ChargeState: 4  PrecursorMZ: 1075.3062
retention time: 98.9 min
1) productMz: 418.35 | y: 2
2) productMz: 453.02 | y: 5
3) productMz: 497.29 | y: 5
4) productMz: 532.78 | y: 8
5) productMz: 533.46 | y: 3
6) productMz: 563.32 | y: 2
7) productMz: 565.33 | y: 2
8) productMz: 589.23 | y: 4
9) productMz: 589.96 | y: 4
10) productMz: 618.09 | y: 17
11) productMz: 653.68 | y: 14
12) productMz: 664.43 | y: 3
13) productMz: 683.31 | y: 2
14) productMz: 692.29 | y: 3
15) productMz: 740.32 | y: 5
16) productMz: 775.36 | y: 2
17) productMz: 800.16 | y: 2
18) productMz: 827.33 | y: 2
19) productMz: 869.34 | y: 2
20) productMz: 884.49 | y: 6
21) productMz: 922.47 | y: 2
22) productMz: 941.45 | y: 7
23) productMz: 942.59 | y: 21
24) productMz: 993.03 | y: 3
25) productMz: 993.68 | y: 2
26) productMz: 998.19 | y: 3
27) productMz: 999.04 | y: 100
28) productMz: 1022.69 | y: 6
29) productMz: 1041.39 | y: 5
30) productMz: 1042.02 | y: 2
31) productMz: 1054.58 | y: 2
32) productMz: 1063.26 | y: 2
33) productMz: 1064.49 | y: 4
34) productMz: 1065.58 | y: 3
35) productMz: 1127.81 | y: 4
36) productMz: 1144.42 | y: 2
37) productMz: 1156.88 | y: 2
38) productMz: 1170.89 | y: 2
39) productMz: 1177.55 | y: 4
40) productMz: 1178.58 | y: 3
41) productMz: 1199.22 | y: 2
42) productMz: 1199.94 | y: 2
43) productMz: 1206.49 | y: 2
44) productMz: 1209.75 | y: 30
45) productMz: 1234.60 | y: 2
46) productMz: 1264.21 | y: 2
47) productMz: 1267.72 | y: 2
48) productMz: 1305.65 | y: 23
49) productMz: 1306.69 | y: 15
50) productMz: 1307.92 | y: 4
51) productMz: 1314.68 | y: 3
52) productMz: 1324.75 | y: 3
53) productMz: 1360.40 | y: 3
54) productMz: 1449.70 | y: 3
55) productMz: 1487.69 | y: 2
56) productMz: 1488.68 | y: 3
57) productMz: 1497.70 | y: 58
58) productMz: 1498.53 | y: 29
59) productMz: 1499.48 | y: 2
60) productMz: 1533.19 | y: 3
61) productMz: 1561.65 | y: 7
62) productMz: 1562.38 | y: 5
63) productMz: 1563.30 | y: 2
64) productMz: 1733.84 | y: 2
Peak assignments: 532.78 -> b7^2, 563.32 -> b2, 618.09 -> b9^2, 653.68 -> b10^2, 664.43 -> a3, 683.31 -> y7, 692.29 -> b3, 740.32 -> y8, 869.34 -> y9, 942.59 -> b16-18^2, 1064.49 -> b7, 1065.58 -> b7 13C, 1170.89 -> y20^2, 1177.55 -> b8, 1178.58 -> b8 13C, 1199.22 -> y21^2, 1234.60 -> b9, 1305.65 -> b10, 1306.69 -> b10 13C, 1497.70 -> y27^2
What it could be:
  [+304.2071]-EEETEAAIGAPPTATEGPETK[+304.2071]PVLM[+15.9949]ALAEGPGAEGPR (90%)
Calculated monoisotopic mass: 4297.1921 Da; Error: +0.8 ppm; Share of listed intensity explained: 40%; Bond coverage: 11 of 36; Observed mass: 4297.196 Da

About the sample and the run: Species sampled: Homo sapiens. Urea lysis, reduction/alkylation, LysC/trypsin digestion, TMTpro 16-plex labelling, high-pH RP fractionation (24 proteome fractions; Fe-NTA then TiO2 phosphoenrichment), nanoLC C18 120 min on Orbitrap Fusion Lumos, SPS-MS3 for proteome, HCD MS2 for phosphoproteome. Conditions of this sample: material: cultured cells; health: pancreatic ductal adenocarcinoma (KRAS mutant); extract: total peptides (global proteome); multiplexed conditions: SCH772984 1 uM vs vehicle (DMSO), 1 h and 24 h; fraction: 8. The enzyme used for digestion was trypsin. MS/MS on Orbitrap Fusion Lumos, fragmentation by CID. Fragment masses are of low resolution, good to about 0.5 m/z.